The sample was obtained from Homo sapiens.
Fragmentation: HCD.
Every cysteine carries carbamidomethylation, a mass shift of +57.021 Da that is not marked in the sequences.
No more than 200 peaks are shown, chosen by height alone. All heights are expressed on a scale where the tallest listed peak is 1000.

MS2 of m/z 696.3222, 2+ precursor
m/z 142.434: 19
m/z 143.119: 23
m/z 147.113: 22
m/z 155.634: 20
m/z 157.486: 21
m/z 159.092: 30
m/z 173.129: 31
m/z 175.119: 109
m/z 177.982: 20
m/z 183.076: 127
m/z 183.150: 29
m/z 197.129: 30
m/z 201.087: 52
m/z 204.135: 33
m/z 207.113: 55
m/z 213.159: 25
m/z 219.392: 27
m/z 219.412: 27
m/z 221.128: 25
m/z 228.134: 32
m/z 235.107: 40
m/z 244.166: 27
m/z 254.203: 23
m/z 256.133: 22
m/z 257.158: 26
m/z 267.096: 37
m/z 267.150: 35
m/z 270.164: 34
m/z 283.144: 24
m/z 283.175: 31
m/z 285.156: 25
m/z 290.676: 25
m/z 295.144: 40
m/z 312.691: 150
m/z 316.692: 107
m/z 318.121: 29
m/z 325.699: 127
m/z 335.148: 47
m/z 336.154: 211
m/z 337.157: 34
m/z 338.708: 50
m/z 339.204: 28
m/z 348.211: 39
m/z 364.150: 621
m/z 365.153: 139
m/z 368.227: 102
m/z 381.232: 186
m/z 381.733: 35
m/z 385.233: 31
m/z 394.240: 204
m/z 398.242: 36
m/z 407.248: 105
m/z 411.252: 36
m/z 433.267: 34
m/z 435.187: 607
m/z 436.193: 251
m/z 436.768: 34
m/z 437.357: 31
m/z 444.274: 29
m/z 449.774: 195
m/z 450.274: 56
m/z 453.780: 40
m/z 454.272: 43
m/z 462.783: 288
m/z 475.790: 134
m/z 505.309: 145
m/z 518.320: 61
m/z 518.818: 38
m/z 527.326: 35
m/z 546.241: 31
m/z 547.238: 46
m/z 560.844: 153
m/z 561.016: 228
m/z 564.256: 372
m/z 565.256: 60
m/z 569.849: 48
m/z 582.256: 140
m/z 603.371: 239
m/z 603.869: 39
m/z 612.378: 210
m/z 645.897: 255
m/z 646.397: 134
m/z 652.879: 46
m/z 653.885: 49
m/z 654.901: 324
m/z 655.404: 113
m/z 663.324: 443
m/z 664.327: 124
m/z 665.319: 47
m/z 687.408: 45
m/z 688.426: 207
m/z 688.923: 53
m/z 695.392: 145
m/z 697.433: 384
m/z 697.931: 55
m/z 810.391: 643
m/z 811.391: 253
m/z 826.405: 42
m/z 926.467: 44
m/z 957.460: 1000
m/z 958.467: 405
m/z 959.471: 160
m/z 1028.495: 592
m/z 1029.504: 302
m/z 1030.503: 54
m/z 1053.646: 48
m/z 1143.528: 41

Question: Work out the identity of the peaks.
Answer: 175.119 -> y1; 335.148 -> y2; 564.256 -> y4; 663.324 -> y5; 810.391 -> y6; 957.460 -> y7; 1028.495 -> y8; 201.087 -> b2; 364.150 -> b3; 435.187 -> b4; 582.256 -> b5; 318.121 -> y2-NH3; 546.241 -> y4-H2O; 183.076 -> b2-H2O; 336.154 -> a3; 207.113 -> internal AY-CO; 228.134 -> internal VQ; 235.107 -> internal AY; 267.150 -> internal FF-CO; 295.144 -> internal FF; 337.157 -> a3 isotope; 365.153 -> b3 isotope; 436.193 -> b4 isotope; 565.256 -> y4 isotope; 664.327 -> y5 isotope; 811.391 -> y6 isotope; 958.467 -> y7 isotope; 959.471 -> y7 2nd isotope; 1029.504 -> y8 isotope; 1030.503 -> y8 2nd isotope

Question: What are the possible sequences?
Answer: (ac)-SAYAFFVQTCR
Chance of being right: 99%
Competing matches: nothing close

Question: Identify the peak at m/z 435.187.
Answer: m/z 435.187 represents b4, namely the first 4 residues (SAYA), charge 1+.

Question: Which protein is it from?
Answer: High mobility group protein B3 (HMGB3, O15347), residues 14 to 24.

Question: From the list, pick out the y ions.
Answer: y1, y2, y4, y5, y6, y7 and y8.